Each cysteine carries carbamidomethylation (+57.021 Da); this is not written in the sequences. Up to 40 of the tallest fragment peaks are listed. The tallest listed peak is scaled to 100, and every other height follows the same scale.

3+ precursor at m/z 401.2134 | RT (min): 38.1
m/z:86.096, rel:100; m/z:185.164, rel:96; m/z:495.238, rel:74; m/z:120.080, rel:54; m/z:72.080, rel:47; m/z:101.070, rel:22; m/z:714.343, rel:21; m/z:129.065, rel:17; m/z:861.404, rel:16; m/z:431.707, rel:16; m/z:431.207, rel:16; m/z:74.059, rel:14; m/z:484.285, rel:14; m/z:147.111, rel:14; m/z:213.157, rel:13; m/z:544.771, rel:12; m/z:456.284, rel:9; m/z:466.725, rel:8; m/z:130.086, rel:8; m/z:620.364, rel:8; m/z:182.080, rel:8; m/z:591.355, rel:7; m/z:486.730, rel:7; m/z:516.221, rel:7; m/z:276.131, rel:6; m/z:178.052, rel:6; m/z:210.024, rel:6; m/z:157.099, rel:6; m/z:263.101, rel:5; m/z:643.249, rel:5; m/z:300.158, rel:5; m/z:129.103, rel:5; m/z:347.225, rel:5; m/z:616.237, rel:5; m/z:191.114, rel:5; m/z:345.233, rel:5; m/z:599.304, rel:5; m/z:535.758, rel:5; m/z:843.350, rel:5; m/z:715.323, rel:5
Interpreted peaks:
imm. V 72.080
y1++ 74.059
imm. L/I 86.096
internal GA-CO 101.070
imm. F 120.080
internal GA 129.065
y1-H2O 129.103
y1-NH3 130.086
y1 147.111
a2 185.164
b2 213.157
internal FD 263.101
internal GAF 276.131
y5++ 300.158
y3 347.225
y7++ 431.207
y7++ isotope 431.707
y8++ 466.725
y4 484.285
y9-NH3++ 486.730
y9++ 495.238
y10-H2O++ 535.758
y10++ 544.771
y5 599.304
y6 714.343
y7 861.404
Sequence: LVGAFDDHTVK
Confidence in the match: 99%
Runners-up: none close
Modifications: none
Error: +3.7 ppm
Cleavages seen: 9 of 10
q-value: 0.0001
Order not shown by the fragments: T9-V10

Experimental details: Sample from Haloferax mediterranei ATCC 33500. The sample: strain: R-4 (ATCC 33500); material: membrane fraction (detergent micelles); genotype: wild type; treatment: anaerobic with 50 mM nitrate (denitrifying); time: 6 days anaerobic incubation; medium: 20% salt water with 0.5% yeast extract; extract: Triton X-100 solubilised membrane proteins; method: reversed-phase peptide LC, positive ESI QTOF, Auto MS/MS. The digest was prepared with trypsin. Peptide fragmentation: CID.